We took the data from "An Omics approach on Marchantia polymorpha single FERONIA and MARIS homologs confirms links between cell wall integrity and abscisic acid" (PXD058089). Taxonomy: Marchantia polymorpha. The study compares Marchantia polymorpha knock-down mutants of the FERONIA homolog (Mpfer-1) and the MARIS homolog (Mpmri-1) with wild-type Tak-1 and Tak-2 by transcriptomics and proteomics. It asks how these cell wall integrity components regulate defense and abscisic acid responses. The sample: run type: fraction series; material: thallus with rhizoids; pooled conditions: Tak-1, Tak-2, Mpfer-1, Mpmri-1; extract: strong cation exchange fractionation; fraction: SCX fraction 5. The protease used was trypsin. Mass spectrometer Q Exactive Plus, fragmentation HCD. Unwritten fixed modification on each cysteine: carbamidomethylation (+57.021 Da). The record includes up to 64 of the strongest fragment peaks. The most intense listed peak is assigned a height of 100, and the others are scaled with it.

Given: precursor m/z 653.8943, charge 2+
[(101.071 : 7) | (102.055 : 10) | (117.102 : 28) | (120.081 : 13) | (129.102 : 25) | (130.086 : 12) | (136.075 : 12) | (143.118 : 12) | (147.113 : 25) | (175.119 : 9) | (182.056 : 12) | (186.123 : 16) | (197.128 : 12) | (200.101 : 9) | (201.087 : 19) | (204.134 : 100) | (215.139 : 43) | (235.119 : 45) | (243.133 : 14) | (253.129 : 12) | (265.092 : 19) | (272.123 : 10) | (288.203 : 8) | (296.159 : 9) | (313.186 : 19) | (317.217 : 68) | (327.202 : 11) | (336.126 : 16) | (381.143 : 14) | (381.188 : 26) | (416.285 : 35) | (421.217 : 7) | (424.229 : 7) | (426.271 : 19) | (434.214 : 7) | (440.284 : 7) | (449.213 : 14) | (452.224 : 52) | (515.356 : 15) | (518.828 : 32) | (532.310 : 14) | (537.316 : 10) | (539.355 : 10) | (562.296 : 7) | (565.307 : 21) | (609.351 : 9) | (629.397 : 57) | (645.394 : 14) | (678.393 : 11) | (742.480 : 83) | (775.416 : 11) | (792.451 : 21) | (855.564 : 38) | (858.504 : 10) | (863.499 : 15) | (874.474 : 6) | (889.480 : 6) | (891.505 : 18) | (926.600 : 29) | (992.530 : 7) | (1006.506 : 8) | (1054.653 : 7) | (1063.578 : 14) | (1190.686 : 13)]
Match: VH[Oxidation]QALLNVVIGK (fair)
Measured neutral mass: 1305.774 Da
Explained peaks: 147.113: y1, 204.134: y2, 317.217: y3, 416.285: y4, 515.356: y5, 629.397: y6, 742.480: y7, 855.564: y8, 926.600: y9, 1054.653: y10, 253.129: b2, 381.188: b3, 452.224: b4, 565.307: b5, 678.393: b6, 891.505: b8, 129.102: y1-H2O, 130.086: y1-NH3, 186.123: y2-H2O, 1190.686: y11-NH3, 235.119: b2-H2O, 434.214: b4-H2O, 874.474: b8-NH3, 424.229: a4, 537.316: a5, 200.101: int(QA), 313.186: int(QAL), 327.202: int(LNV), 426.271: int(QALL), 440.284: int(LLNV), 101.071: immonium Q